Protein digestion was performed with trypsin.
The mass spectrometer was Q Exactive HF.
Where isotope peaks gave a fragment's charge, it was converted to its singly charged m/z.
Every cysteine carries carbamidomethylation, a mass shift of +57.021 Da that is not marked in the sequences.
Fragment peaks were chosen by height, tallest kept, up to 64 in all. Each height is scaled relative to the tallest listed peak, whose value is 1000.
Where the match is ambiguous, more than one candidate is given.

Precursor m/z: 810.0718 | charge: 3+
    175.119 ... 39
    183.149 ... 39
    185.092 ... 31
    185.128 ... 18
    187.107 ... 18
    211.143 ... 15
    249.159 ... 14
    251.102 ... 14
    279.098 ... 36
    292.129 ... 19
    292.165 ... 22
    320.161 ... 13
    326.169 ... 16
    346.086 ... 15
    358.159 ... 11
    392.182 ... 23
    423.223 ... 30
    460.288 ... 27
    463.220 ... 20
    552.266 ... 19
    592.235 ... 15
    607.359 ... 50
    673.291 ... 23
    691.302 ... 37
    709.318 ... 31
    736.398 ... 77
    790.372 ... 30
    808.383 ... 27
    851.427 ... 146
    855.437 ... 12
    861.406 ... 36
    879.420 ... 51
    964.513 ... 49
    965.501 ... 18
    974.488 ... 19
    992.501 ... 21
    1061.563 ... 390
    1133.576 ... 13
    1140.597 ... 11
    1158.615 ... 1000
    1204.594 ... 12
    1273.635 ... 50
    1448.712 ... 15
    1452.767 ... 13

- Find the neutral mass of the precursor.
  2427.194 Da [(m/z − 1.00728) × 3].

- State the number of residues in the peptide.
  It contains 23 residues.

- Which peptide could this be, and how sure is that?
  AGYSSGSVVALYDPPIDEFSVVR 99%

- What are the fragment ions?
  175.119 (y1), 183.149 (int. PI-CO), 185.128 (int. AL), 187.107 (int. SV), 211.143 (int. PI), 251.102 (int. YS), 279.098 (int. YD), 292.129 (b3), 326.169 (int. PID), 358.159 (int. IDE), 392.182 (int. LYD), 423.223 (int. DPPI), 460.288 (y4), 463.220 (int. ALYD), 552.266 (int. PPIDE), 592.235 (b7-H2O), 607.359 (y5), 691.302 (b8-H2O), 709.318 (b8), 736.398 (y6), 790.372 (b9-H2O), 808.383 (b9), 851.427 (y7), 861.406 (b10-H2O), 879.420 (b10), 964.513 (y8), 974.488 (b11-H2O), 992.501 (b11), 1061.563 (y9), 1140.597 (y10-H2O), 1158.615 (y10), 1273.635 (y11)

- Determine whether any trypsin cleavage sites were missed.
  No, none.